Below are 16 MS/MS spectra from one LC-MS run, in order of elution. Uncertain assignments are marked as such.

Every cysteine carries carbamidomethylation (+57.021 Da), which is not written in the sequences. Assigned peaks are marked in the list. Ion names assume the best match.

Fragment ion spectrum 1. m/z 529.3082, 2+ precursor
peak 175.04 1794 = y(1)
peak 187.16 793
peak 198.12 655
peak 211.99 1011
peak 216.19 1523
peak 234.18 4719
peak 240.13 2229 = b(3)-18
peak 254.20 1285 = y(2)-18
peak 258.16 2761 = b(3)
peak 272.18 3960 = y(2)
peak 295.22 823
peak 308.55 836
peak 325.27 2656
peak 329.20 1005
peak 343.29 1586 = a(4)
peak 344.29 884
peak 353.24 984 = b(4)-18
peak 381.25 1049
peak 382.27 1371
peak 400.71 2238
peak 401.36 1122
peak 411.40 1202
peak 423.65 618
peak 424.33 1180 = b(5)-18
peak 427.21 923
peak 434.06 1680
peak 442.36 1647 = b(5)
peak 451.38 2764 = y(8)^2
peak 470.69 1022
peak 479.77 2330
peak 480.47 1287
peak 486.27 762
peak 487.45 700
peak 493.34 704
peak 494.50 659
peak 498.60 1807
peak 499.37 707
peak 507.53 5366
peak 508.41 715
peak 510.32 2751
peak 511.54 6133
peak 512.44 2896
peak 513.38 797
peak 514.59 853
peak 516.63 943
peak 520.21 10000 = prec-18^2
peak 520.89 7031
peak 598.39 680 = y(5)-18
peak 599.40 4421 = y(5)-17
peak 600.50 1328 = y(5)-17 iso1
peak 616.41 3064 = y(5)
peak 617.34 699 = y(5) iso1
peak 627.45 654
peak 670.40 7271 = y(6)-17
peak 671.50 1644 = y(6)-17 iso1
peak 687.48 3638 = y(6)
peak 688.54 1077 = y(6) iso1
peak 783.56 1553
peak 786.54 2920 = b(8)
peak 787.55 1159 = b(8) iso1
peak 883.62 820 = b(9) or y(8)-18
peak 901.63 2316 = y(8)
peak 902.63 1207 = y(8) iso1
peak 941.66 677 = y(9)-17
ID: VGTLASTRPR
Confidence in the match: 98%
Calculated mass: 1056.6040 Da; Mass error: -2.0 ppm; From protein: Uncharacterized protein (Tb05.1P6.140, Q57ZS6); Species: Trypanosoma brucei

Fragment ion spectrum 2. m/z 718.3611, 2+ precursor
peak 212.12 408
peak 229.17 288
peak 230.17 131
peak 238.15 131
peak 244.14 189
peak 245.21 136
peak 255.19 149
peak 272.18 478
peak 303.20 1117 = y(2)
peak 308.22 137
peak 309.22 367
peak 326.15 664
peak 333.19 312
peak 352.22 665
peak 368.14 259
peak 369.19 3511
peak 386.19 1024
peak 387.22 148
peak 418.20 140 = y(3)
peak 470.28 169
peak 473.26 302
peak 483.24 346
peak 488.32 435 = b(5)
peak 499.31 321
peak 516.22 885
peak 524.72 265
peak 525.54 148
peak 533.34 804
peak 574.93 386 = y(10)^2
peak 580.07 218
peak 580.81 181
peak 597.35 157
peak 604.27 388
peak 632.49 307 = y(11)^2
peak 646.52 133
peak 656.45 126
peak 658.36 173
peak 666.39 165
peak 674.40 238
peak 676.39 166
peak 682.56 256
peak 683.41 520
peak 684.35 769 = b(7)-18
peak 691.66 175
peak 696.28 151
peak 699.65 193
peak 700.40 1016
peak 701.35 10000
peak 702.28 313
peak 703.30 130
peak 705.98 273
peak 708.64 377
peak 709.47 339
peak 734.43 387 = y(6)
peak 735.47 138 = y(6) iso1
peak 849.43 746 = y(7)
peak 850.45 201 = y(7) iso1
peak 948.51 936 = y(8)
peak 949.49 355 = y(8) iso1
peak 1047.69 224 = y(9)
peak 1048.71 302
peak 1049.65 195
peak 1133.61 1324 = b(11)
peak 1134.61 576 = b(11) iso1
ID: ATDTVVDSTKDQR
Confidence in the match: 85%
Calculated mass: 1434.6951 Da; Mass error: +8.8 ppm; From protein: Uncharacterized protein (Tb09.160.3220, Q38F80); Species: Trypanosoma brucei

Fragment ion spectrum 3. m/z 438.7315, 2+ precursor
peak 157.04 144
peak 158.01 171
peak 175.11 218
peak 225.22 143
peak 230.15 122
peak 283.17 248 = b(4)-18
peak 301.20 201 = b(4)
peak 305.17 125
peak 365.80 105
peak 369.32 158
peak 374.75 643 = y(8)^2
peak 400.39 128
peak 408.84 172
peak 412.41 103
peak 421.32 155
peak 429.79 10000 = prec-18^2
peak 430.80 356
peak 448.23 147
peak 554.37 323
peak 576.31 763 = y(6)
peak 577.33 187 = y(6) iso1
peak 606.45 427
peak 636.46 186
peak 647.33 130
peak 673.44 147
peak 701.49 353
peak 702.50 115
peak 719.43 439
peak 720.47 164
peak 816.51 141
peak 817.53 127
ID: GATAFGPGAK
Confidence in the match: 75%

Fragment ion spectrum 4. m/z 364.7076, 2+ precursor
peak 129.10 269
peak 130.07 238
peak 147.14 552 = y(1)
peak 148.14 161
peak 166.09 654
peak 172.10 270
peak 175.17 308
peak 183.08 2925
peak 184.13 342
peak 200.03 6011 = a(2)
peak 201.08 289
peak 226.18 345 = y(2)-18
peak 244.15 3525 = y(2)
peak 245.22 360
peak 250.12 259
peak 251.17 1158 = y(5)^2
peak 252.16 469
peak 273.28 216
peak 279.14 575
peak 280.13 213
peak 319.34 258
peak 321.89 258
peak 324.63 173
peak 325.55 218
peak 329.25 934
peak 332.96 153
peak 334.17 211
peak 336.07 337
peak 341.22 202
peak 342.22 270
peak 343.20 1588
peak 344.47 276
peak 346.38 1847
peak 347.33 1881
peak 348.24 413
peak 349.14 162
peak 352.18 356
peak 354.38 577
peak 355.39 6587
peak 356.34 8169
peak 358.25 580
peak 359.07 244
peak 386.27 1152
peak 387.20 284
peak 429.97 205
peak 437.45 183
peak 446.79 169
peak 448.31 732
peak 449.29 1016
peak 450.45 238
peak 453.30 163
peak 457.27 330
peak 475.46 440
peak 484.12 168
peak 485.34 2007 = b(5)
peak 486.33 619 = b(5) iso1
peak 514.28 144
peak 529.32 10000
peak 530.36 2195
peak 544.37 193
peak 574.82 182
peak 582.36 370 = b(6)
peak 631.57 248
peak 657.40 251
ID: RAAGEPK
Confidence in the match: 55%

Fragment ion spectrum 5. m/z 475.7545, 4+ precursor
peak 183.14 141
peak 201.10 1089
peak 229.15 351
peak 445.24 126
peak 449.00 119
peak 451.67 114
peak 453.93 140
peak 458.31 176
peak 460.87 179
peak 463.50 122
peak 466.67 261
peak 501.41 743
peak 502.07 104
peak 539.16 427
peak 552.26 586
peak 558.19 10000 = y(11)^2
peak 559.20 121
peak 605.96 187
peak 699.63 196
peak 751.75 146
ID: GAFQPTSPGSRKNAPAVSK
Confidence in the match: 50%

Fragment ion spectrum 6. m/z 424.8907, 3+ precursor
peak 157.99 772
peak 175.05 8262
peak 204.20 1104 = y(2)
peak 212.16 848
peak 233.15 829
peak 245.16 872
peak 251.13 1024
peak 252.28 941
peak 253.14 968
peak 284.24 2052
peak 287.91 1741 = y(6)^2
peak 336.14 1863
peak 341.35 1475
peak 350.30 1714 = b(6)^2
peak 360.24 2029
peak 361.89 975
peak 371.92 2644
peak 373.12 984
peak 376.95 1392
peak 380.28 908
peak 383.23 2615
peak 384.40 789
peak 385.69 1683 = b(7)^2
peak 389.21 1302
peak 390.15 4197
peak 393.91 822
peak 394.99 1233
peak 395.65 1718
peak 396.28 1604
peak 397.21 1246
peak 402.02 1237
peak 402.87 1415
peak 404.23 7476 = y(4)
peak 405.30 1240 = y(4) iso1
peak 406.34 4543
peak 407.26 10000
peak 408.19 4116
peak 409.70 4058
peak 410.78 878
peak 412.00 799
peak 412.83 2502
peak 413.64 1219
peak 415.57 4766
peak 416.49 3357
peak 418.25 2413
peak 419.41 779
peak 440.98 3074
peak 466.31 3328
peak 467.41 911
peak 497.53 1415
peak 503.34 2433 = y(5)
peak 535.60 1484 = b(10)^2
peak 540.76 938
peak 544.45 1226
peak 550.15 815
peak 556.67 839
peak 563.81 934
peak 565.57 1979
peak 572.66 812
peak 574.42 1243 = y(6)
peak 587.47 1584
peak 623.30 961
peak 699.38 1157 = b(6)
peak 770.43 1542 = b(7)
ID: FDHEGLAVSLGK
Confidence in the match: 70%

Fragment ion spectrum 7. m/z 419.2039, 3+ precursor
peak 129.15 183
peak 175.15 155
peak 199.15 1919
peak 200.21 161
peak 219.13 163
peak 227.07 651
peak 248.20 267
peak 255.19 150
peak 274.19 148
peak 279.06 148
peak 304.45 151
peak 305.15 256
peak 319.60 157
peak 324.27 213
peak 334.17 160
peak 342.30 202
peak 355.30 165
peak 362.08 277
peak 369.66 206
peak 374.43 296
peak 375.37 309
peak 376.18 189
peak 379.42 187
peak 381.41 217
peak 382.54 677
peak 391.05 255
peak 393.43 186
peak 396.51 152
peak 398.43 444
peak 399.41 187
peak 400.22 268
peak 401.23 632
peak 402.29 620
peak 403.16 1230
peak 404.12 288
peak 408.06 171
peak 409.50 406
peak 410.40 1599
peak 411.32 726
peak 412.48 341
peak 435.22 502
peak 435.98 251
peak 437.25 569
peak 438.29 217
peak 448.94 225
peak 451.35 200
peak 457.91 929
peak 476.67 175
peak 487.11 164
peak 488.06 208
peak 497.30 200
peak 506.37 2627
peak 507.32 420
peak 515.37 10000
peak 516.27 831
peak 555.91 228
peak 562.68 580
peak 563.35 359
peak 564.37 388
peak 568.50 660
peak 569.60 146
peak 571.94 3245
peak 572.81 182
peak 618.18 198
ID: not identified

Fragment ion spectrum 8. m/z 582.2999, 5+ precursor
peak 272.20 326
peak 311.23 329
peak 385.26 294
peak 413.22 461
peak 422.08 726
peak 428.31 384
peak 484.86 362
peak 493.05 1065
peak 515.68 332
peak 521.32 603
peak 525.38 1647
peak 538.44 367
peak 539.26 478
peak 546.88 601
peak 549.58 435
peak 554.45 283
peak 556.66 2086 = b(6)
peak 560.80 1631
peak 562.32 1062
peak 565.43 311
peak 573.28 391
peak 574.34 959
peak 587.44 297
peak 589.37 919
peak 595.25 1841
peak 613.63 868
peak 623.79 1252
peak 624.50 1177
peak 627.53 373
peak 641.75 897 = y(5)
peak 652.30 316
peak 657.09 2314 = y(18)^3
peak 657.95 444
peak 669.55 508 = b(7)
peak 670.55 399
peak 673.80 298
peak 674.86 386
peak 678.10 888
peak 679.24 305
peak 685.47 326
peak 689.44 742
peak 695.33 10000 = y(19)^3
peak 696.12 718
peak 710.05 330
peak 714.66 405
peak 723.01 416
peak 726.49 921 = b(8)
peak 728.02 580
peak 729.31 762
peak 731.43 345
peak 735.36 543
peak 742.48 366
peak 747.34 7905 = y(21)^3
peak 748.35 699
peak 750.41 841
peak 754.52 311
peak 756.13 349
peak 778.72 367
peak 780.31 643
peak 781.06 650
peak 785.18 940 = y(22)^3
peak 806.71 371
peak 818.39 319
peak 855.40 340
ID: AGAQEVLGVDVSPHHLGNAEATLSEHLR
Confidence in the match: 90%
Calculated mass: 2906.4635 Da; Mass error: -0.1 ppm; From protein: Methyltransferase domain-containing protein (Tb10.70.5080, Q38BY6); Species: Trypanosoma brucei

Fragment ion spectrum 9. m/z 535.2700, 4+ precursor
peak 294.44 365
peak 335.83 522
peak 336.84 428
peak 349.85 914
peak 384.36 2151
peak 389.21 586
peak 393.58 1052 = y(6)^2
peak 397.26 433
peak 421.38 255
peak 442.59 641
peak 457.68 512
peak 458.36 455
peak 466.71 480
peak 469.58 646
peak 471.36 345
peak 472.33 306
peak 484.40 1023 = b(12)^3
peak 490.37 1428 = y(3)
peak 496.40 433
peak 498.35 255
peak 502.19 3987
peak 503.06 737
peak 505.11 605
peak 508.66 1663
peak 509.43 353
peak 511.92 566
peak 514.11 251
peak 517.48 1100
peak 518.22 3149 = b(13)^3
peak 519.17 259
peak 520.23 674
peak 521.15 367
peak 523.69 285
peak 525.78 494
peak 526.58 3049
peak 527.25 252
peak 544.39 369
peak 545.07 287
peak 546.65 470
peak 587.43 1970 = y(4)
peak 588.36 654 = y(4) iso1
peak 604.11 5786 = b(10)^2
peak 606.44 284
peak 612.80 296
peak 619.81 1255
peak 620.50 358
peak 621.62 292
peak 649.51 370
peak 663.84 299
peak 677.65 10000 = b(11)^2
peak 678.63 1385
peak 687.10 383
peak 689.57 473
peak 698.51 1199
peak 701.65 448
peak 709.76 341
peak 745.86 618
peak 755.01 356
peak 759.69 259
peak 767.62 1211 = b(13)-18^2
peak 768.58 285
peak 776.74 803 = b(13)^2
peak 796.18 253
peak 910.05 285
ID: DLRNPMRPPEFPTPWER
Confidence in the match: 85%
Calculated mass: 2137.0527 Da; Mass error: -0.9 ppm; From protein: Uncharacterized protein (Tb11.02.3180, Q385L8); Species: Trypanosoma brucei

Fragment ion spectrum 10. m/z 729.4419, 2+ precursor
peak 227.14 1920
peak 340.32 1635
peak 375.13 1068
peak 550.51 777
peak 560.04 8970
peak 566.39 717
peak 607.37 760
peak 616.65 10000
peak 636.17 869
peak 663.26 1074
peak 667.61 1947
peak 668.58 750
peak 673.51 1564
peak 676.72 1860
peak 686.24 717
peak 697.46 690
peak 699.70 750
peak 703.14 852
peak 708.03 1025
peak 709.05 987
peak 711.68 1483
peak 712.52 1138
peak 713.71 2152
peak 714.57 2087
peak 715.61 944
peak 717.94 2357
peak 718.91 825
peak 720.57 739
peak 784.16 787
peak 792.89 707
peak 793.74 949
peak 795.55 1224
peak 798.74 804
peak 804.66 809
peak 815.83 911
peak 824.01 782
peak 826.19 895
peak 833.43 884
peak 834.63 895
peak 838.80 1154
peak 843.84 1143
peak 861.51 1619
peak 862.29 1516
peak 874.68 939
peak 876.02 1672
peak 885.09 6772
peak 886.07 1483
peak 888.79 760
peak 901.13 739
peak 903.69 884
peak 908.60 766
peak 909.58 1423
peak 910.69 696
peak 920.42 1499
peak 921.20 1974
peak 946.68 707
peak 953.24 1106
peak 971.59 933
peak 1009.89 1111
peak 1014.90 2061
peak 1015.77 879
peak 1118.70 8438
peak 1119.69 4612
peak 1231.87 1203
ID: none found

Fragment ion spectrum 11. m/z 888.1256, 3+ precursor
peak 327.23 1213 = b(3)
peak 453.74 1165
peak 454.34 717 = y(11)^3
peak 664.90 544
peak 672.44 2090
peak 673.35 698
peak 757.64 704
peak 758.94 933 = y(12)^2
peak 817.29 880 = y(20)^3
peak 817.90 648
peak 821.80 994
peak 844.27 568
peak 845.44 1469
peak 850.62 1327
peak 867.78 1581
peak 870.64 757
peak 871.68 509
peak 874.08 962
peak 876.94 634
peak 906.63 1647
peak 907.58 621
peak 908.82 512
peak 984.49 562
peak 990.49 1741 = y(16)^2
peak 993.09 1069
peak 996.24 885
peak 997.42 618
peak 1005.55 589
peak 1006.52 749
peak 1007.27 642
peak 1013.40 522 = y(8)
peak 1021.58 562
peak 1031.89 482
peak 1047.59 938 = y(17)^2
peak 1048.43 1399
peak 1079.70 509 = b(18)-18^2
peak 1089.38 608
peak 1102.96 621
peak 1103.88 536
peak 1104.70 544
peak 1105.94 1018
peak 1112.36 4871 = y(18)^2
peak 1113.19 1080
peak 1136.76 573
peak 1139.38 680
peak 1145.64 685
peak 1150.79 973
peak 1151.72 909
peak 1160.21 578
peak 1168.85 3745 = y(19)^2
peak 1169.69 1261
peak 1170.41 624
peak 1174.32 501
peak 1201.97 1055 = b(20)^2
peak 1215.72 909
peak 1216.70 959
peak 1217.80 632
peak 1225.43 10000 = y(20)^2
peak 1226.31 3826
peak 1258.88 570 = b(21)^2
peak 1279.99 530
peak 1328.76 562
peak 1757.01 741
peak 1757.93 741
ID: NVLLEDYEGLRDMTLHEFLLNK
Confidence in the match: 98%
Calculated mass: 2661.3472 Da; Mass error: +2.9 ppm; From protein: Retrotransposon hotspot (RHS) protein 1 (Tb927.5.295b, B2ZWB7); Species: Trypanosoma brucei

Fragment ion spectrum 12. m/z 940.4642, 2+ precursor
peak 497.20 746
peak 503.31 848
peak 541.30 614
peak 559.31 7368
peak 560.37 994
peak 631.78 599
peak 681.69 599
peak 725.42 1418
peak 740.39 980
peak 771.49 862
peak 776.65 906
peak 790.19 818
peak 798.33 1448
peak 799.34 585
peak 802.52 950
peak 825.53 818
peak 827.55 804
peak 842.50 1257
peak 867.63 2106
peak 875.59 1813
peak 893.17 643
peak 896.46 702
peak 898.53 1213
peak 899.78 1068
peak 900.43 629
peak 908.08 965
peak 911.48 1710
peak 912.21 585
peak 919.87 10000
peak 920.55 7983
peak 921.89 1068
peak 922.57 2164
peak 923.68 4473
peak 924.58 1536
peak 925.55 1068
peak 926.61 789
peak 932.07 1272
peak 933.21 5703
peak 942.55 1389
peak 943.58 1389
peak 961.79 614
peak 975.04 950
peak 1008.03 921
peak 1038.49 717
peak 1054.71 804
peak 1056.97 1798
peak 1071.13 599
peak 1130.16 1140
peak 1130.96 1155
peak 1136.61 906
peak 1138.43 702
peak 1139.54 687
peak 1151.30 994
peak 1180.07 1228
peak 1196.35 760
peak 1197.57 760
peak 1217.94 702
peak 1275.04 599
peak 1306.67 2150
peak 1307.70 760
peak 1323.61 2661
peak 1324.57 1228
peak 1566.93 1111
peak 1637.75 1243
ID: unidentified

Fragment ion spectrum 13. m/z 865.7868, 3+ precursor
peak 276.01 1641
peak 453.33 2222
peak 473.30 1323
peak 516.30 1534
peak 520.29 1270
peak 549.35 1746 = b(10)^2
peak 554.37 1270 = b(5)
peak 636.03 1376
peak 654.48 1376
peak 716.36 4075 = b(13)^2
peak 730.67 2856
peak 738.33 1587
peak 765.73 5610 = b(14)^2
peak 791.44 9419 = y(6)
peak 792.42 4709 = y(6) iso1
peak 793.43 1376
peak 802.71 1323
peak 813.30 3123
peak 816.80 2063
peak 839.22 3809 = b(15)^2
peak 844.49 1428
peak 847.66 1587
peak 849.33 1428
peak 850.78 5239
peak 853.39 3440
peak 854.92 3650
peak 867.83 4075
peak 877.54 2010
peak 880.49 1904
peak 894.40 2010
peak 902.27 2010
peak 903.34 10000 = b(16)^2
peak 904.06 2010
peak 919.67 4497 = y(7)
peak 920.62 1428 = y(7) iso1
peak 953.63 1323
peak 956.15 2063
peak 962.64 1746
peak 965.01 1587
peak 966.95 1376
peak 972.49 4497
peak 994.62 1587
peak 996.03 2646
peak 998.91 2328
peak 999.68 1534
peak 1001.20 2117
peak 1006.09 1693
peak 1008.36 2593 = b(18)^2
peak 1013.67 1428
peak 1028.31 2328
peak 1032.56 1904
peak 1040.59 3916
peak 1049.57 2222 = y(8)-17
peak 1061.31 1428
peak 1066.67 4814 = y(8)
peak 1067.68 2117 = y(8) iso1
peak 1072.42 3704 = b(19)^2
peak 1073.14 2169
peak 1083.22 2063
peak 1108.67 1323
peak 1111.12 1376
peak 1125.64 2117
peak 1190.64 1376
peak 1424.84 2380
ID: RVNLAPLFDAFDAVFQPIENYR
Confidence in the match: 90%
Calculated mass: 2594.3282 Da; Mass error: +4.0 ppm; From protein: Uncharacterized protein (Tb09.160.1310, Q38FQ5); Species: Trypanosoma brucei

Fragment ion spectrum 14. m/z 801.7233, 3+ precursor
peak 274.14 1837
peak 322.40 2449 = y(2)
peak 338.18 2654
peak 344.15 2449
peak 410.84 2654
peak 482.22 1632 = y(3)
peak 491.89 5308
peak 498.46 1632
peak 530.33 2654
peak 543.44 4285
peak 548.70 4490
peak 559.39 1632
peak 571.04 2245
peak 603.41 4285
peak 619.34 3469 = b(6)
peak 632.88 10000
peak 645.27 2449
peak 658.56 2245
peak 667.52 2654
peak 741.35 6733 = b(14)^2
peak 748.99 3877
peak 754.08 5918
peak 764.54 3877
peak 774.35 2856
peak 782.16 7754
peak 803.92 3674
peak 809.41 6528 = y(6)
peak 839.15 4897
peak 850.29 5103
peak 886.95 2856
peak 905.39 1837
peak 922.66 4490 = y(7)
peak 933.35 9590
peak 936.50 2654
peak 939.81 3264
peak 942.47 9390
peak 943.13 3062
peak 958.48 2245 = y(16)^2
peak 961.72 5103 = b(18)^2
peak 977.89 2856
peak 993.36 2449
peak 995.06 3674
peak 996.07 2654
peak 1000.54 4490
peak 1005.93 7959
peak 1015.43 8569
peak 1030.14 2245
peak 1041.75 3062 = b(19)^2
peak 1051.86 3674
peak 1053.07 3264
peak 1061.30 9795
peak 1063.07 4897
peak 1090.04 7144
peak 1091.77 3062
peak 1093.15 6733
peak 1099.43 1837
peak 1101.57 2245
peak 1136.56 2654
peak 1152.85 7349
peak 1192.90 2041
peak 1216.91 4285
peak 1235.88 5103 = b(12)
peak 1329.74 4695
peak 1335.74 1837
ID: ALVFGMSVEDGEFVINNVCFR
Confidence in the match: 75%

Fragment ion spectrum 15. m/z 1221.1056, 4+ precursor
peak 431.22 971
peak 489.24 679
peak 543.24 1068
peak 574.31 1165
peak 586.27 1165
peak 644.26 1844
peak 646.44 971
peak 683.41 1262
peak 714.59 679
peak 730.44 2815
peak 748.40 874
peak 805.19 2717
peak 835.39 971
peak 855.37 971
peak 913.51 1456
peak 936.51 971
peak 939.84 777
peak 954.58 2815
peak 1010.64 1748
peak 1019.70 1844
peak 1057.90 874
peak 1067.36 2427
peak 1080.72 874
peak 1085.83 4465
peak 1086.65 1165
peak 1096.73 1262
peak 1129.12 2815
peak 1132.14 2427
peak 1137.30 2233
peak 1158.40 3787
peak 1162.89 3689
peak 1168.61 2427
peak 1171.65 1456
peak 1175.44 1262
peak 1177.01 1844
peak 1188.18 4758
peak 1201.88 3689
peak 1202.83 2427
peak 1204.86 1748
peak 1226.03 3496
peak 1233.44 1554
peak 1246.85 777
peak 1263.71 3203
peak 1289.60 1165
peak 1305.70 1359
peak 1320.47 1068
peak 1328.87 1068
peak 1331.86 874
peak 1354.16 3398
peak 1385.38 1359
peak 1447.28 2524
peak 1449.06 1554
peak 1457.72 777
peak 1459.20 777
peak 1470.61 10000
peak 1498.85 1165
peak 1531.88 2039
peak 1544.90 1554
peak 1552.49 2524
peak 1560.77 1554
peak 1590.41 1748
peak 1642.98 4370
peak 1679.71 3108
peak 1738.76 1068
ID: not identified

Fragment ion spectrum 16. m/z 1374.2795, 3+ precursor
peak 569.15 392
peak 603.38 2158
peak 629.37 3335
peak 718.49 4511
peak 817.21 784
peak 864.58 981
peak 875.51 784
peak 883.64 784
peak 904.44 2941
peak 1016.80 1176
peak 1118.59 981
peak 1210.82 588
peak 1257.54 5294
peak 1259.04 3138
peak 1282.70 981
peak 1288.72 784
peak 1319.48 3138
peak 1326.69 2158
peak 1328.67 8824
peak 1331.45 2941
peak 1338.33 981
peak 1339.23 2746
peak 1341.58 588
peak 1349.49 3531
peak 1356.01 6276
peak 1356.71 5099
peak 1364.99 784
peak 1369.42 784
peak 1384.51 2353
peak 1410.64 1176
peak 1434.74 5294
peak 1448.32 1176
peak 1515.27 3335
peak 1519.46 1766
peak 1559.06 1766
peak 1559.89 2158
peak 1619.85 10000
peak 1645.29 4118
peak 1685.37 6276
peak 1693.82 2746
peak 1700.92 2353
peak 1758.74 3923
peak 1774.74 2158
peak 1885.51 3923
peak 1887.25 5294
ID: unknown

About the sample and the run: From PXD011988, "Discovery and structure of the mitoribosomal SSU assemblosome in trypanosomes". Sample source (organism): Trypanosoma brucei brucei TREU927. Affinity-purified small subunit assembly intermediate of the Trypanosoma brucei mitochondrial ribosome was analysed by LC-MS/MS to inventory mitoribosomal proteins and maturation factors. The inventory supported a cryo-EM structure. No comparison groups are designed. Reduction (TCEP), alkylation (iodoacetamide), Lys-C and trypsin digestion, Sep-Pak tC18 cleanup; LC-MS/MS on LTQ Orbitrap Elite, 120,000 resolution MS1, ion trap fragmentation. Sample conditions: strain: TREU927; material: affinity-purified mitoribosomal small subunit assembly intermediate. For digestion, trypsin was used. The spectra were recorded on LTQ Orbitrap Elite. Fragment masses are of low resolution, good to about 0.5 m/z.